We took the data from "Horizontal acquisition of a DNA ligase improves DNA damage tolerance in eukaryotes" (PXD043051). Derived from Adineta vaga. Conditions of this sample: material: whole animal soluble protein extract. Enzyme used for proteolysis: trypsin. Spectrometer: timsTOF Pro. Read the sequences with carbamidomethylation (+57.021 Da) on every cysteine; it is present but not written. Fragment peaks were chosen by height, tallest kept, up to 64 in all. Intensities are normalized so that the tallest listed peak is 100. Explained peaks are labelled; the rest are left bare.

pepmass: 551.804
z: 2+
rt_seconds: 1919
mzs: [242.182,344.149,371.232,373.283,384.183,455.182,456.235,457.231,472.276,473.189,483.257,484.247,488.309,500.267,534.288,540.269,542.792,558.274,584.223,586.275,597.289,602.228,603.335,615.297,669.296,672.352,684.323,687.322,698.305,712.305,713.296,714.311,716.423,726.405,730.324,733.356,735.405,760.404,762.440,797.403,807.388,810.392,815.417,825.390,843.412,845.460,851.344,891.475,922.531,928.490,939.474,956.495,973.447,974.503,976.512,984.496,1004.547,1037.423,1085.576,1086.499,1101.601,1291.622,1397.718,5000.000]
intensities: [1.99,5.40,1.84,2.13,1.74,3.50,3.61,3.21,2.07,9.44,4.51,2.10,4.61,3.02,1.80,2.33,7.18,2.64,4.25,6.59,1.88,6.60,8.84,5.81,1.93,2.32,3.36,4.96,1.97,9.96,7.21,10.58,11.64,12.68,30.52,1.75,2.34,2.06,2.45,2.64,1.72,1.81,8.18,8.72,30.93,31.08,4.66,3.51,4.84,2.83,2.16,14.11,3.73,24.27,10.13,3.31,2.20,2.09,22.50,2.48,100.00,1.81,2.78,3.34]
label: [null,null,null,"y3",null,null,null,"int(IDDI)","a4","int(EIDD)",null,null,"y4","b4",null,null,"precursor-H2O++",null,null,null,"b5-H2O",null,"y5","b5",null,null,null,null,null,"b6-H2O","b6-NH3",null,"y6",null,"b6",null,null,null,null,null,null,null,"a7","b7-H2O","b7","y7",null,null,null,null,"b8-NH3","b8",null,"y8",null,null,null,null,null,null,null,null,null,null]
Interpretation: KEEIDDIIK, firm
Mods: none
Chemical formula: C48H83N11O18
Calculated monoisotopic mass: 1101.5918 Da
Bond coverage: 8 of 8
Stretches of unproven order: none